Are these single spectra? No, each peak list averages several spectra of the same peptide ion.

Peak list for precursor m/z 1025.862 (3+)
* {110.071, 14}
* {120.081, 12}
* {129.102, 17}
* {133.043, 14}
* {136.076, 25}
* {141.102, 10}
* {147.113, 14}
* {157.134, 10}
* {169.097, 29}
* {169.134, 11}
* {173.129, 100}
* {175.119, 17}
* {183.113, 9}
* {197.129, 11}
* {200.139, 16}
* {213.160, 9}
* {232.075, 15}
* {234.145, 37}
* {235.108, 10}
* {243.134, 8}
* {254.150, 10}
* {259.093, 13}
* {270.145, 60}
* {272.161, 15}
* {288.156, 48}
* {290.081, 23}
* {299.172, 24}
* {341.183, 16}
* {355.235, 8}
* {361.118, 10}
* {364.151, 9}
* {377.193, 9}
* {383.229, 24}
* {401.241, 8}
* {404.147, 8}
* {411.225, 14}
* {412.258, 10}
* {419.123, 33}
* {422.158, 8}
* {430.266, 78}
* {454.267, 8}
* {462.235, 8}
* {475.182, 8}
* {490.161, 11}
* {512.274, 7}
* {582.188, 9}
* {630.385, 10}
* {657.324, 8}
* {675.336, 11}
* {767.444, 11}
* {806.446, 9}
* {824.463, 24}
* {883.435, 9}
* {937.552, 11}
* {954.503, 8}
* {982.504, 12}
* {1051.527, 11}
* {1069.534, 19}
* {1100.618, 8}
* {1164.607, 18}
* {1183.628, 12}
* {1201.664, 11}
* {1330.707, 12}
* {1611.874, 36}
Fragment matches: y(1)+ at 147.113, y(2)+ at 234.145, y(4)+ at 430.266, y(6)+ at 630.385, y(7)+ at 767.444, y(8)+ at 824.463, y(9)+ at 937.552, y(10)+ at 1100.618, y(11)+ at 1201.664, y(12)+ at 1330.707, y(15)+ at 1611.874, y(15)++ at 806.446, b(3)+ at 288.156, b(4)+ at 401.241, y(1)-H2O+ at 129.102, y(4)-H2O+ at 412.258, b(2)-H2O+ at 183.113, b(3)-H2O+ at 270.145, b(4)-H2O+ at 383.229, b(5)-H2O+ at 454.267, a(2)+ at 173.129, PA-CO internal at 141.102, PA internal at 169.097, PV-CO internal at 169.134, PV internal at 197.129, AC(cam) internal at 232.075, YA internal at 235.108, IE internal at 243.134, SLA-H2O internal at 254.150, EE internal at 259.093, SLA internal at 272.161, C(cam)E internal at 290.081, ALN internal at 299.172, AC(cam)E internal at 361.118, EYA internal at 364.151, EEY-H2O internal at 404.147, PAIE internal at 411.225, C(cam)EE internal at 419.123, EEY internal at 422.158, YALN internal at 462.235, AC(cam)EE internal at 490.161, PAIET internal at 512.274, C(cam)EEY internal at 582.188, PAIETY internal at 675.336, imm(H) at 110.071, imm(C(cam)) at 133.043, imm(Y) at 136.076
Candidate: SISLAC(cam)EEYALNLPAIETYIGHSIPVSK (high)
PTMs: carbamidomethylation on C6
Formula: C138H219N33O44S
Matched intensity: 82%
From protein: ATP-dependent RNA helicase RhlB (rhlB, P0A8J8)
Residues: 356-383
Order taken from the database: S1-S3, A5-L13, P14-I16, S23-I24, P25-V26

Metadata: Species of origin: Escherichia coli. The spectra were recorded with HCD fragmentation.